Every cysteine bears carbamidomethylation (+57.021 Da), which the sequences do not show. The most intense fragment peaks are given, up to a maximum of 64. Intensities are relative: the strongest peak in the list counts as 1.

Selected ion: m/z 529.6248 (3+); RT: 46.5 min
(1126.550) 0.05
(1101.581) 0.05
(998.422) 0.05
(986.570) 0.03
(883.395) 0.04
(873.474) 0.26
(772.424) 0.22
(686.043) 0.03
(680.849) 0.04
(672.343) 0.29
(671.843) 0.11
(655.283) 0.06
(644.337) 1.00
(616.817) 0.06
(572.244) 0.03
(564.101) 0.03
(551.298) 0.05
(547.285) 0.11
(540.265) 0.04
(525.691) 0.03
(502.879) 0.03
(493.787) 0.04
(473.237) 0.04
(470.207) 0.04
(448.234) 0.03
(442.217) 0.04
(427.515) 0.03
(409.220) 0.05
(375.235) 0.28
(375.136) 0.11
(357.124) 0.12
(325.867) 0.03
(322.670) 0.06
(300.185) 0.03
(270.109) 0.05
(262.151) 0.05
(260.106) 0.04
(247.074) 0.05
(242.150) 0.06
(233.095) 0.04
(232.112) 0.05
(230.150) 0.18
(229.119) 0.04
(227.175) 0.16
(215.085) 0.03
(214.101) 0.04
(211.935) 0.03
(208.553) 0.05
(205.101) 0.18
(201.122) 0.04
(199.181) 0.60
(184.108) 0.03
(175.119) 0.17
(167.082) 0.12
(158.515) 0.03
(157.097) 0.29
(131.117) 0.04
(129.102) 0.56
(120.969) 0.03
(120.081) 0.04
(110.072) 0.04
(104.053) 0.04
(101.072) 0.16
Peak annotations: y1+ = 175.119; y2+ = 262.151; y3+ = 375.235; y5+ = 547.285; y6+ = 644.337; y6++ = 322.670; y7+ = 772.424; y8+ = 873.474; y9+ = 986.570; y9++ = 493.787; y10+ = 1101.581; y10++ = 551.298; y11++ = 616.817; y12++ = 680.849; b2+ = 227.175; y4-NH3+ = 473.237; y12-H2O++ = 671.843; y12-NH3++ = 672.343; a2+ = 199.181; int(IS) = 201.122; int(DL) = 229.119; int(TK) = 230.150; int(QM-CO) = 232.112; int(LQ) = 242.150; int(MD) = 247.074; int(QM) = 260.106; int(PGD) = 270.109; int(QMD) = 375.136; imm. Q = 101.072; imm. M = 104.053
Putative peptide: LLQMDLTKPGDISR - very strong, 99%
Mods: none
Formula: C68H119N19O22S
Share of listed intensity explained: 66%
Bonds covered: 11 of 13
Taxon: Homo sapiens
Order not fixed by the main ion series: G10-D11

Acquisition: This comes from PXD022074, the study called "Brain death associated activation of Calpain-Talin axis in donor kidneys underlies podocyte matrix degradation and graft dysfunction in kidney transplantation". Sample species: Homo sapiens. Experimental condition: run type: fraction series; material: kidney cortex biopsy, pooled; fraction: gel slice 16. Proteolysis was carried out with trypsin. Analysis was carried out on Q Exactive HF.